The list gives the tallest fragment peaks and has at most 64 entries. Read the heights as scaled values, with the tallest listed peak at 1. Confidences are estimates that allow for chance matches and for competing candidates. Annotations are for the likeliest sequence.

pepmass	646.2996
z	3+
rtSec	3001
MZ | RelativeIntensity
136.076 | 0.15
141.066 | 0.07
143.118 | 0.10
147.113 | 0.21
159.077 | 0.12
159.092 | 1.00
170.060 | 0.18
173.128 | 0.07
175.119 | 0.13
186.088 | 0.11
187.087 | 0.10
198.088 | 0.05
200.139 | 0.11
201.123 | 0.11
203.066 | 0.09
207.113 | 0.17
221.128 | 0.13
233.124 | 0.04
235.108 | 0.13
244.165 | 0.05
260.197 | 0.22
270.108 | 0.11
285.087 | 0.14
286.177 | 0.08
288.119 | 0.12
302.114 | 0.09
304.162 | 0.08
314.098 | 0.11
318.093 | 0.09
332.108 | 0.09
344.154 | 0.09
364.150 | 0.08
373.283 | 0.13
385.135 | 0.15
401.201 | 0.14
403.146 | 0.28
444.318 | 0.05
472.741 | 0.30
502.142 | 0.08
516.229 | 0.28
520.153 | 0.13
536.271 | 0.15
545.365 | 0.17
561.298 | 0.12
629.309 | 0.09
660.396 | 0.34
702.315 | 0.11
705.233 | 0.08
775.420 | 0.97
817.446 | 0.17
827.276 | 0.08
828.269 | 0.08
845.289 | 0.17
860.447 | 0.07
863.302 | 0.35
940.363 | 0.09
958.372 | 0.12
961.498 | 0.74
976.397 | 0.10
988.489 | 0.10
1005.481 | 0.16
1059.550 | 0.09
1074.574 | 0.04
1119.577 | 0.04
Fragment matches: 141.066 (b2-18); 147.113 (y1); 159.077 (b2); 159.092 (imm. W); 186.088 (int(GQ)); 198.088 (b3-18); 203.066 (int(SD)); 260.197 (y2); 270.108 (int(DTA-18)); 286.177 (int(TAL)); 288.119 (int(DTA)); 302.114 (int(WD)); 314.098 (int(DDT-18)); 318.093 (int(SDD)); 332.108 (int(DDT)); 344.154 (b4); 373.283 (y3); 401.201 (int(DTAL)); 403.146 (int(DDTA)); 444.318 (y4); 472.741 (y8-17^2); 545.365 (y5); 660.396 (y6); 775.420 (y7); 845.289 (b9-18); 863.302 (b9); 958.372 (b10-18); 961.498 (y8); 976.397 (b10); 1074.574 (y9)
Best candidate: GTGQSDDSDIWDDTALIK
Reliability: confident, 99%
PTMs: none
Calculated monoisotopic mass: 1935.8698 Da
Intensity explained: 63%
Cleavages seen: 11 of 17
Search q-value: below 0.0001
Observed mass: 1935.877 Da

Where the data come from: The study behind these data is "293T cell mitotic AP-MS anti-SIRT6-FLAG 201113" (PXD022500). Taxonomy: Homo sapiens. The study asks how SIRT6 and the anaphase-promoting complex (APC/C) regulate each other during mitosis. HEK293T cells stably expressing FLAG-tagged SIRT6 or an empty vector were arrested in mitosis with paclitaxel, and anti-FLAG immunoprecipitates were analysed by affinity purification mass spectrometry to find SIRT6 interaction partners. The sample: strain: HEK293T; material: cells; treatment: paclitaxel (mitotic arrest); time: mitosis; medium: DMEM with 10% fetal bovine serum; extract: anti-FLAG immunoprecipitation, in-gel digest. The protease here was trypsin. For these measurements the instrument was Q Exactive HF and fragmentation was done by HCD.